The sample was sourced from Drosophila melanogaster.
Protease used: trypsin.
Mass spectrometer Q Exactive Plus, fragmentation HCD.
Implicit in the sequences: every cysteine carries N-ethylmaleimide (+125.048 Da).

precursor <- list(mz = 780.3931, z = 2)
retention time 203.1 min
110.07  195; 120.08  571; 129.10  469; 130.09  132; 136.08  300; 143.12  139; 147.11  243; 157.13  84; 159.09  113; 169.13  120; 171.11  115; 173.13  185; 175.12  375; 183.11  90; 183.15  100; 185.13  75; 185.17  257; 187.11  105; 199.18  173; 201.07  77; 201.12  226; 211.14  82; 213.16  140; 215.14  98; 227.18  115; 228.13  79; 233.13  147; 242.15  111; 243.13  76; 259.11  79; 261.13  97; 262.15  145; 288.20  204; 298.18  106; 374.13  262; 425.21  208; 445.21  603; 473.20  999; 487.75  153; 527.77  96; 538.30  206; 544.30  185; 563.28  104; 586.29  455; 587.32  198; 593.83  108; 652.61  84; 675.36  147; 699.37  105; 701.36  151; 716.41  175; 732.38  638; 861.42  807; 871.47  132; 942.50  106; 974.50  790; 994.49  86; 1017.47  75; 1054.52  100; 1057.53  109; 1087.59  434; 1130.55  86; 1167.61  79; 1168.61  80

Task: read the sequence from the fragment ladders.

The 2+ precursor ion, m/z 780.3931, has neutral mass 1558.772 Da.

The y series goes from the C-terminus, and its starting value is water plus a proton (19.018):
y1 175.12: +156.10 = R
y2 262.15: +87.03 = S
y3 425.21: +163.06 = Y
y4 538.30: +113.09 = L/I
y5 675.36: +137.06 = H
y6 732.38: +57.02 = G
y7 861.42: +129.04 = E
y8 974.50: +113.08 = L/I
y9 1087.59: +113.09 = L/I
What remains between the final y ion and the whole peptide (MH+)? 472.19 = an unread stretch

b fragments, read from the N-terminus, starting with one proton (1.007):
b2 259.11: +258.10 = tentatively E + E
b3 374.13: +115.02 = D
b4 473.20: +99.07 = V
b5 586.29: +113.09 = L/I
b6 699.37: +113.08 = L/I

These singly charged ions give only part of the sequence: <gap 258.10>DVLLEGHLYSR. I and L are not distinguished.

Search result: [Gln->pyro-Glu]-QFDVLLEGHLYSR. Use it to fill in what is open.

The gap of 258.10 is [Gln->pyro-Glu]-QF, calculated 258.100.
Calculated mass 1558.778 Da; observed 1558.772 Da.

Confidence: 0.99
Explained peaks: 175.12 = y1; 262.15 = y2; 425.21 = y3; 538.30 = y4; 675.36 = y5; 732.38 = y6; 861.42 = y7; 974.50 = y8; 487.75 = y8++; 1087.59 = y9; 544.30 = y9++; 593.83 = y10++; 259.11 = b2; 374.13 = b3; 473.20 = b4; 586.29 = b5; 699.37 = b6; 445.21 = a4; 185.17 = internal-VL-CO; 199.18 = internal-LL-CO; 213.16 = internal-VL; 215.14 = internal-LE-CO; 227.18 = internal-LL; 243.13 = internal-LE; 110.07 = imm(H); 120.08 = imm(F); 136.08 = imm(Y)